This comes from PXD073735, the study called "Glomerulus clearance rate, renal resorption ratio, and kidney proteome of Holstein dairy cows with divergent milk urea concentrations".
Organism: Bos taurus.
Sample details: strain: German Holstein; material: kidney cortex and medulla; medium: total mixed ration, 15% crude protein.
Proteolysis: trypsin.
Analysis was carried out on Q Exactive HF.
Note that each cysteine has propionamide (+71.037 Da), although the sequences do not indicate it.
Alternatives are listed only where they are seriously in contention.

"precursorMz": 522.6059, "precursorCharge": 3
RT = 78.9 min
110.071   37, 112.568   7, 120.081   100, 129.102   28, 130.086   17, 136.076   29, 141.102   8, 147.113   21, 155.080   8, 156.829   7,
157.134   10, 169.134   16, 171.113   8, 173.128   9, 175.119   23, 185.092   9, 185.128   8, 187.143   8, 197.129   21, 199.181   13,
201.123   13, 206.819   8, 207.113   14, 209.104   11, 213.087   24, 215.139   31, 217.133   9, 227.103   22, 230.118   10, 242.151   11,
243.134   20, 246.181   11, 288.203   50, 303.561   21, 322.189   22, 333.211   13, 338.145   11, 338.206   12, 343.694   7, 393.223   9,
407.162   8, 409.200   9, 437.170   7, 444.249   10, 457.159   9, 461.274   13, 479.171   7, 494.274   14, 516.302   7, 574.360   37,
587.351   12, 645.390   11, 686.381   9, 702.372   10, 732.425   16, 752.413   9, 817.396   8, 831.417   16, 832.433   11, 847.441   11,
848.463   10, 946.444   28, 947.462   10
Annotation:
147.113 → y1+
246.181 → y2+
333.211 → y3+
461.274 → y4+
574.360 → y5+
645.390 → y6+
732.425 → y7+
847.441 → y8+
243.134 → b2+
129.102 → y1-H2O+
130.086 → y1-NH3+
444.249 → y4-NH3+
338.206 → b3-H2O+
215.139 → a2+
120.081 → F immonium
Candidates, best first:
1) ELLESFDSALQSVK 99%
Chemical formula: C69H112N16O25
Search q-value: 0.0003
Protein match: E3 SUMO-protein ligase RanBP2 (RANBP2, A0A3Q1LLS4)
Organism: Bos taurus
Order not shown by the fragments: E1-L2, L3-F6